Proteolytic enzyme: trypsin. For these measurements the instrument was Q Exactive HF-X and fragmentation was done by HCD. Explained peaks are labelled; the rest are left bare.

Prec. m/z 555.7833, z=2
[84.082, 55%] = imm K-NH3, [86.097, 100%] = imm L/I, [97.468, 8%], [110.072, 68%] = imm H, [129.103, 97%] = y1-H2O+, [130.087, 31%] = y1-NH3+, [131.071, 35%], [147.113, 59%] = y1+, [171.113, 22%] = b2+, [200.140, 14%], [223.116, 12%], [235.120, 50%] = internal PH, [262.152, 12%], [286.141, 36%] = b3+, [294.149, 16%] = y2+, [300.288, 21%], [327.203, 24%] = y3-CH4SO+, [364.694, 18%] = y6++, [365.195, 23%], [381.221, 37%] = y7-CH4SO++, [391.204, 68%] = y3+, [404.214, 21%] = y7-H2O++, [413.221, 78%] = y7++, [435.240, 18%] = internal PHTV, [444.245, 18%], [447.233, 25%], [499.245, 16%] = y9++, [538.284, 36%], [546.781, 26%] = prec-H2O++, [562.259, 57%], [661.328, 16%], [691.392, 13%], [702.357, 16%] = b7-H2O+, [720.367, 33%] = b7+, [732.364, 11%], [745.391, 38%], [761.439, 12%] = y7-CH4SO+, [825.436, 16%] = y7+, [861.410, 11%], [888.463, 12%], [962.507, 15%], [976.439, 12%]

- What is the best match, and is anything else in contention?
  IGDPHTVPM[Oxidation]K (confident, 99%)

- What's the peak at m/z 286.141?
  Ion: b3+. m/z: 286.141. Corresponds to the first 3 residues (IGD), charge 1+.

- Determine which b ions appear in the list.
  b2, b3 and b7.